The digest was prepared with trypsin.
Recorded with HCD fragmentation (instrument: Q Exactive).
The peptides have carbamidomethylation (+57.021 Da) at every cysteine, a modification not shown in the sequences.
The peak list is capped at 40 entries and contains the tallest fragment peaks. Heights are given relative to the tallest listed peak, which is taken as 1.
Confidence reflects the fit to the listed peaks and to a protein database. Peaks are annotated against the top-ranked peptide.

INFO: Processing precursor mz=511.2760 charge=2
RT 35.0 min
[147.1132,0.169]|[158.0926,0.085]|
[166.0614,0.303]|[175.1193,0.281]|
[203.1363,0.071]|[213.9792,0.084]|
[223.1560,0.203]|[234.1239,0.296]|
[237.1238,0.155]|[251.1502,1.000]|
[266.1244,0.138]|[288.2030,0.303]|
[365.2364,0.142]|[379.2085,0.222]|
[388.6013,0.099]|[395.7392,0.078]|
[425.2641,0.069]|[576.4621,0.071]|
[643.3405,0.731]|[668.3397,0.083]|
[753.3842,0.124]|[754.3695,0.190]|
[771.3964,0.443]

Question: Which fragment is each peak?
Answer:
175.1193  y1
288.2030  y2
643.3405  y5
771.3964  y6
251.1502  b2
379.2085  b3
158.0926  y1-NH3
753.3842  y6-H2O
754.3695  y6-NH3
223.1560  a2
266.1244  int HQ

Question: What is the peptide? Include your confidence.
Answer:
#1 LHQPEEIR, probability 98%

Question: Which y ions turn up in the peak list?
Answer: y1, y2, y5 and y6.

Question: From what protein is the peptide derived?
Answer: Ectonucleoside triphosphate diphosphohydrolase 5 (Entpd5, Q6P6S9), residues 314 to 321.

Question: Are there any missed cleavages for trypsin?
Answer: Zero.